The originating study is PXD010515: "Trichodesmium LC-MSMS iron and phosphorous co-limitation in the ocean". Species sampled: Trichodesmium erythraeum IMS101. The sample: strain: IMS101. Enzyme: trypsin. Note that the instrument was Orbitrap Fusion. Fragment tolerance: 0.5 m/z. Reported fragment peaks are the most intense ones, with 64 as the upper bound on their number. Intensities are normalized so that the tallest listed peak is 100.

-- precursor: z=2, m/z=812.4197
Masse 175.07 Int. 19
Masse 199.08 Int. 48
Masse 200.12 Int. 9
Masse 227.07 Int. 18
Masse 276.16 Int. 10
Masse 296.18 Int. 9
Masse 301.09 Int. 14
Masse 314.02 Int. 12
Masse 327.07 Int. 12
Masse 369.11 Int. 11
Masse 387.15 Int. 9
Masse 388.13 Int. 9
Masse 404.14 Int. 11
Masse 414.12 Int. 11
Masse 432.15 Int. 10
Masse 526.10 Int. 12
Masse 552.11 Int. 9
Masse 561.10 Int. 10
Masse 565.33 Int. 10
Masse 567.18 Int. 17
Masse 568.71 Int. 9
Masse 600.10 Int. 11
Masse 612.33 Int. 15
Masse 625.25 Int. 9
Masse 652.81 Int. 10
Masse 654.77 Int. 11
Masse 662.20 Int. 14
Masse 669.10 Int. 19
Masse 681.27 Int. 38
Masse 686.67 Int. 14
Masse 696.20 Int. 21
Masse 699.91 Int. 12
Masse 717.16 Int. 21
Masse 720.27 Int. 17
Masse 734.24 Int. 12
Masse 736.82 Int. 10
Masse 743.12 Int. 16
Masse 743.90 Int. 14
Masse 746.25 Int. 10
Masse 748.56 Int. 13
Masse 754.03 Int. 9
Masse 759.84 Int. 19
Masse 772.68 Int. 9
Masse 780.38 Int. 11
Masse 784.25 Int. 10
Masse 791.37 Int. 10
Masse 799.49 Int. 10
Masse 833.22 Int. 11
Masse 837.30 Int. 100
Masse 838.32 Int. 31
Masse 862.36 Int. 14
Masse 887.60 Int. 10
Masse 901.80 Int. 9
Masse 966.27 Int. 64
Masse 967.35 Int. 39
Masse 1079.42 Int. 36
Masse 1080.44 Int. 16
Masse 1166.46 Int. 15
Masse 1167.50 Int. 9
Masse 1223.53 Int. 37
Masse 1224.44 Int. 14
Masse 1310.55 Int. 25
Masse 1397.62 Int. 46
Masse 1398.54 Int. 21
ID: LLSSGSLEGVNYQTR
Assignment confidence: confident
Lower-ranked matches: none in contention
Modifications: none; Formula: C69H114N20O25; Theoretical neutral mass: 1622.8264 Da; Error: -1.0 ppm; Explained intensity: 59%; Backbone bonds with an ion: 13 of 14; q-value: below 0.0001; Source protein: F420-0:Gamma-glutamyl ligase (Tery_4381, Q10WK3); Residues whose order the peaks leave open: none
Labelled peaks: {"y7": 837.30, "y8": 966.27, "a2": 199.08, "y13": 1397.62, "y8 isotope": 967.35, "y5": 681.27, "y11": 1223.53, "y9": 1079.42, "y7 isotope": 838.32, "y12": 1310.55, "y13 isotope": 1398.54, "y1": 175.07, "b2": 227.07, "y4": 567.18, "y9 isotope": 1080.44, "y10": 1166.46, "y11(2+)": 612.33, "y11 isotope": 1224.44, "b3": 314.02, "y6": 780.38, "y3": 404.14, "y2": 276.16, "y3-NH3": 387.15, "y10 isotope": 1167.50, "b3-H2O": 296.18}